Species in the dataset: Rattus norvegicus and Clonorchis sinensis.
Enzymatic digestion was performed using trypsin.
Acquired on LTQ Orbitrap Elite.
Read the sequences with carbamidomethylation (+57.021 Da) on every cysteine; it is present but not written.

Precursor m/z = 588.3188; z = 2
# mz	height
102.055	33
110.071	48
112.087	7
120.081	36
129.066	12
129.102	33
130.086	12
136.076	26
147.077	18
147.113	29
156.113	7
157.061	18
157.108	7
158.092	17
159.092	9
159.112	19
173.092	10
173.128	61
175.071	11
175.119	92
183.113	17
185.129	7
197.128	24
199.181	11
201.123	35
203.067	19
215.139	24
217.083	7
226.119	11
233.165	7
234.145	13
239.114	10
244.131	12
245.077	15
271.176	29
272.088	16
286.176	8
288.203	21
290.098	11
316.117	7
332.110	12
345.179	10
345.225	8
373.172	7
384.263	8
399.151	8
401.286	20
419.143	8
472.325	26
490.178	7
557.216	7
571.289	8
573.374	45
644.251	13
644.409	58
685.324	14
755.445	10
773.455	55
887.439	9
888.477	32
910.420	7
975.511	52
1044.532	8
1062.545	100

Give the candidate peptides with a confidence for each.
- ISSDEATAIIR (99%)

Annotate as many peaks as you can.
1062.545 [y10], 175.119 [y1], 173.128 [a2], 644.409 [y6], 773.455 [y7], 975.511 [y9], 573.374 [y5], 201.123 [b2], 102.055 [imm. E], 888.477 [y8], 271.176 [y2-NH3], 472.325 [y4], 288.203 [y2], 401.286 [y3], 203.067 [int(SD)], 157.061 [int(SS-H2O)], 147.077 [int(SS-CO)], 183.113 [b2-H2O], 158.092 [y1-NH3], 272.088 [int(SSD-H2O)], 245.077 [int(DE)], 332.110 [int(SDE)], 244.131 [int(ATA)], 175.071 [int(SS)], 290.098 [int(SSD)], 226.119 [int(ATA-H2O)], 755.445 [y7-H2O], 173.092 [int(AT)], 1044.532 [y10-H2O], 286.176 [int(TAI)], 384.263 [y3-NH3], 419.143 [int(SSDE)], 157.108 [y1-H2O], 185.129 [int(AI)], 112.087 [imm. R-NH3], 373.172 [int(EATA)], 316.117 [int(DEA)], 217.083 [int(DE-CO)]

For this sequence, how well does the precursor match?
Expected m/z 588.3170; deviation +3.1 ppm.

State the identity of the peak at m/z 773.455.
The signal at m/z 773.455 is annotated y7: the last 7 residues (EATAIIR), charge 1+.

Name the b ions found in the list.
b2.

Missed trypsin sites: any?
No.